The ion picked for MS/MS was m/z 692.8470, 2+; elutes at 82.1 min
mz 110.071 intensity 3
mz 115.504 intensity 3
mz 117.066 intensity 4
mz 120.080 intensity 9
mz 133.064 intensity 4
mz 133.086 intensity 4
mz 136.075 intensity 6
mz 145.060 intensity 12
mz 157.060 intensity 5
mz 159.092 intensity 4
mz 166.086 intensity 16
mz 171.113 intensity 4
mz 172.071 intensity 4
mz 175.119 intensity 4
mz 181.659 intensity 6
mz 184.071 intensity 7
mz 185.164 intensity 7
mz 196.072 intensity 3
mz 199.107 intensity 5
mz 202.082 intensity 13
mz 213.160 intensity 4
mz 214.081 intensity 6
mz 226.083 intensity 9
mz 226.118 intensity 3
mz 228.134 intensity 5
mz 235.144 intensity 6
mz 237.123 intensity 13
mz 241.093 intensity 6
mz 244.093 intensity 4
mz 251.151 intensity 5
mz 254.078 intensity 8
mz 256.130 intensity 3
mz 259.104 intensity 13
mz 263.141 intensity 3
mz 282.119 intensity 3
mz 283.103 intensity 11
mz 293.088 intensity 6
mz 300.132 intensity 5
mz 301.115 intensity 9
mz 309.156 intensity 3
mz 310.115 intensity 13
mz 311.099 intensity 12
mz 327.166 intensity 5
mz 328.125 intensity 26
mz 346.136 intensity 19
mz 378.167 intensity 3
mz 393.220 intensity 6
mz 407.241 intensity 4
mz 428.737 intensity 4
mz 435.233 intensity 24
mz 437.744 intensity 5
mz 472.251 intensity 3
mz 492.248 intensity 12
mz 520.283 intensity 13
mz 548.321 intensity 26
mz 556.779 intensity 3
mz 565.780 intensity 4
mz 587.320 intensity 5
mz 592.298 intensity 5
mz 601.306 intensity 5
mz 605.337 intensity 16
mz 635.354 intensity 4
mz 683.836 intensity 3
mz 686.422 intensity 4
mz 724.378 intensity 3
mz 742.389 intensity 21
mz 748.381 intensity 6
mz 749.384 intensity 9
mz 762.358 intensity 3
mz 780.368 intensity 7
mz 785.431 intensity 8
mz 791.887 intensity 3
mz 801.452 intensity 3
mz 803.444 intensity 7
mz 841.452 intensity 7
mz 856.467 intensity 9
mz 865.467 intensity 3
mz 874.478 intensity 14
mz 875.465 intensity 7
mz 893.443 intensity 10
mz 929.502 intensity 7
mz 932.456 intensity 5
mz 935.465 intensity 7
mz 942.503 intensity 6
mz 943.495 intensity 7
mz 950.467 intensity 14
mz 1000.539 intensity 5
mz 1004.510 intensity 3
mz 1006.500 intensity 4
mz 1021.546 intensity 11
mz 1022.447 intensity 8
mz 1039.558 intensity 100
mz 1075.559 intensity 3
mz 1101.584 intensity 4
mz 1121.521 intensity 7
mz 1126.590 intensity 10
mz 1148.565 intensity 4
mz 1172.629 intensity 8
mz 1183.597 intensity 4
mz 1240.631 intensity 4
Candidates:
- SGGGSPTVHIGPTAF (prob. 99%)
Modified residues: none
Formula: C61H93N17O20
Theoretical neutral mass: 1383.6783 Da
Precursor error: +0.8 ppm
Share of listed intensity explained: 60%
Bonds covered: 12 of 14
Protein: Serine protease, putative (MT0133, L7N4F0)
Residues: 255-269
Measured neutral mass: 1383.679 Da
Residues whose order the peaks leave open: S1-G2, P12-T13
Peak labels:
mz,ion
110.071,H immonium
117.066,a2
120.080,F immonium
145.060,b2
166.086,y1
171.113,int. IG
172.071,int. GGG
184.071,b3-H2O
199.107,int. PT
202.082,b3
237.123,y2
241.093,b4-H2O
251.151,int. HI
256.130,int. GPT
259.104,b4
327.166,int. GPTA
328.125,b5-H2O
346.136,b5
407.241,int. VHIG
435.233,int. PTVH
492.248,y5
520.283,y10++
548.321,int. PTVHI
565.780,b13-H2O++
587.320,y6-H2O
601.306,b14-H2O++
605.337,int. PTVHIG
683.836,precursor-H2O++
724.378,y7-H2O
742.389,y7
762.358,b9-H2O
780.368,b9
841.452,y8
893.443,b10
932.456,b11-H2O
942.503,y9
950.467,b11
1021.546,y10-H2O
1039.558,y10
1126.590,y11
1148.565,b13
1183.597,y12
1240.631,y13

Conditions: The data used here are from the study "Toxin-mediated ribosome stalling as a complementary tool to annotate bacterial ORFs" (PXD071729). The specimen is from Mycobacterium tuberculosis H37Rv. The peptides come from proteins digested with trypsin. The instrument in this experiment was Orbitrap Eclipse.